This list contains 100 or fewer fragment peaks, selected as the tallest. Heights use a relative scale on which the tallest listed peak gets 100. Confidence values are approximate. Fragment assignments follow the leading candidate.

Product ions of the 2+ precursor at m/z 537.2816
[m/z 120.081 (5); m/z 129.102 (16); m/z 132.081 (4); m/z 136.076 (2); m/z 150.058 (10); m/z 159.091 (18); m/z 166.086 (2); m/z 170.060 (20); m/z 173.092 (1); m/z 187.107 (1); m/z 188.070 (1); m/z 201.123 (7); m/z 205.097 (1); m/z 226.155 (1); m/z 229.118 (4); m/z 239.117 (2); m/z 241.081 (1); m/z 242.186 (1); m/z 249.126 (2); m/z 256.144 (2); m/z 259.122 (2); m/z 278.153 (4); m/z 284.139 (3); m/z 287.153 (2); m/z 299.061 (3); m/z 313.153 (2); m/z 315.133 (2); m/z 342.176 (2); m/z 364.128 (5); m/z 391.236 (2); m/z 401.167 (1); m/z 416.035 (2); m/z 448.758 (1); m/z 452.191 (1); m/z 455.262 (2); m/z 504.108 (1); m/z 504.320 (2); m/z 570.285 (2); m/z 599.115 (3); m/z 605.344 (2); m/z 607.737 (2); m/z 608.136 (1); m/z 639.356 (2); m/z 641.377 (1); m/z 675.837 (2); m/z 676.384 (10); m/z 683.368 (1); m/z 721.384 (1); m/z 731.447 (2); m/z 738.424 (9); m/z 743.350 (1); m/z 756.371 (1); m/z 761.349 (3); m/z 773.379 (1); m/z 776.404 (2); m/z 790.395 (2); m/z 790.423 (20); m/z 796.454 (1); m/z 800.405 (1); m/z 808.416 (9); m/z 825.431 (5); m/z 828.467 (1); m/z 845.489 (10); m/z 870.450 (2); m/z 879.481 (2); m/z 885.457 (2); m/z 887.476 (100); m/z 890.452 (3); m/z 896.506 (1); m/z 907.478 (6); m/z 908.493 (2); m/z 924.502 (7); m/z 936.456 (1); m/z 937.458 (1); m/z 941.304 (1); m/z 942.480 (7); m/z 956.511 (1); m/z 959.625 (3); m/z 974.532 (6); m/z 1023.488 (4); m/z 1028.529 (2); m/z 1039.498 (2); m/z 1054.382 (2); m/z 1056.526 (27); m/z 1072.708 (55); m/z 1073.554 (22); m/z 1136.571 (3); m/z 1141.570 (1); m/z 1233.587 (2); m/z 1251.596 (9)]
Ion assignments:
* 150.058 = y1+
* 159.091 = immonium W
* 249.126 = y2+
* 256.144 = a2+
* 284.139 = b2+
* 452.191 = b4-NH3+
* 605.344 = y5+
* 639.356 = int PNARIS
* 676.384 = y6+
* 721.384 = b6-NH3+
* 790.423 = y7+
* 808.416 = b7-NH3+
* 825.431 = b7+
* 870.450 = y8-NH3+
* 887.476 = y8+
* 896.506 = a8+
* 907.478 = b8-NH3+
* 924.502 = b8+
* 1073.554 = parent+
Rank 1: WPNARISVM (0.99)
PTMs: none | Elemental formula: C48H76N14O12S | Monoisotopic mass: 1072.5488 Da | Precursor mass error: -0.1 ppm | Explained intensity: 44% | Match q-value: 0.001 | Source protein: Methylcrotonoyl-CoA carboxylase beta chain, mitochondrial (MCCC2, Q9HCC0) | Location: 465-473 | Measured neutral mass: 1072.549 Da | Order not shown by the fragments: R5-S7
Another precursor seems to contribute: VENNLILKM, charge 2, m/z 537.31; its peaks: b2+ 229.118, y2+ 278.153, y3+ 391.236, y4+ 504.320, b5+ 570.285, b6+ 683.368, y6+ 731.447, b7+ 796.454, y7+ 845.489, y8+ 974.532

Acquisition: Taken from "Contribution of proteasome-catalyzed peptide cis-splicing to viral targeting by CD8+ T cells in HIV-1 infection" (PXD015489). The sample was taken from Homo sapiens. The study asks whether proteasome-catalyzed peptide cis-splicing generates HLA class I-bound HIV-1 epitopes on infected cells. HLA-I peptides were immunoprecipitated from HIV-1-infected and uninfected human cell lines (C8166 T cells and CD4.221 single HLA allele transfectants) and sequenced de novo by LC-MS/MS to find spliced viral peptides. Sample conditions: strain: C8166; material: T cell line cells; treatment: uninfected; extract: HLA class I-bound peptides (W6/32 immunoprecipitation). The peptides were measured without protease digestion. Note that the instrument was Orbitrap Fusion Lumos.